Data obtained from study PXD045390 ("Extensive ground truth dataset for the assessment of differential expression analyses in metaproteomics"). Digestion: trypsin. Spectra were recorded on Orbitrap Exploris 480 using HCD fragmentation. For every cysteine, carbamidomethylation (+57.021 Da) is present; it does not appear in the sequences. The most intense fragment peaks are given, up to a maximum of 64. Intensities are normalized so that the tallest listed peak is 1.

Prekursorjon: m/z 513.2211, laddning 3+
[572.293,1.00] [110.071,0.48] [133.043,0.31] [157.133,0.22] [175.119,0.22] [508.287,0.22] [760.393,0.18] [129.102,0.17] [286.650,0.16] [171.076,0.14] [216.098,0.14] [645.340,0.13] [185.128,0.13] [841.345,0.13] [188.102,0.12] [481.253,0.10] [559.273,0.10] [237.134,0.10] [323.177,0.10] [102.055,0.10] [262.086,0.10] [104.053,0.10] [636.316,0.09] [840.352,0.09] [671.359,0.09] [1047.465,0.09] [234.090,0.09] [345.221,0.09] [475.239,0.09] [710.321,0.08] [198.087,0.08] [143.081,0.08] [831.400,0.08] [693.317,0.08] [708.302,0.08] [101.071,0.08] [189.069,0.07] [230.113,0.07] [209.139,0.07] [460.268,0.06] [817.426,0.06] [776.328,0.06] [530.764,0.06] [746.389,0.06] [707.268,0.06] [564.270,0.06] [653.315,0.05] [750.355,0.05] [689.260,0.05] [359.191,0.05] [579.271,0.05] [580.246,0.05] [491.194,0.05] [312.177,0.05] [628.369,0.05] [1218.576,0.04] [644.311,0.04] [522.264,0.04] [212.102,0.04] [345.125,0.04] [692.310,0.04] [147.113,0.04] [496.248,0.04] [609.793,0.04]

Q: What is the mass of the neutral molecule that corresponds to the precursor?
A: Taking the proton mass 1.00728 off the m/z and then multiplying by 3 gives 1536.641 Da.

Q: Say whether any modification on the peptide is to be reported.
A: The answer is no.

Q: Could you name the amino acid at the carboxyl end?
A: Arginine (R).

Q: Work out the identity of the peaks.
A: 175.119 y_1 +R, 312.177 y_2 +H, 475.239 y_3 +Y, 572.293 y_4 +P, 286.650 y_4++, 671.359 y_5 +V, 831.400 y_6 +C, 1047.465 y_8 +SE, 262.086 b_2 +CT, 491.194 b_4 +TQ, 707.268 b_6 +SE, 579.271 y_9-H2O++, 345.125 b_3-H2O, 689.260 b_6-H2O, 133.043 a_1, 234.090 a_2, 212.102 TQ-H2O internal, 230.113 TQ internal, 101.071 Imm-Q, 102.055 Imm-E, 110.071 Imm-H

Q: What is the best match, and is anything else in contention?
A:
- CTTQSECVPYHR (confidence 0.99)
Likely also present: NTVHVGHSTGGGEATHYVAR, 4+, precursor 513.25. Ions: 216.098 b_2, 345.221 y_3, 508.287 y_4, 746.389 y_6, 817.426 y_7, 1218.576 y_12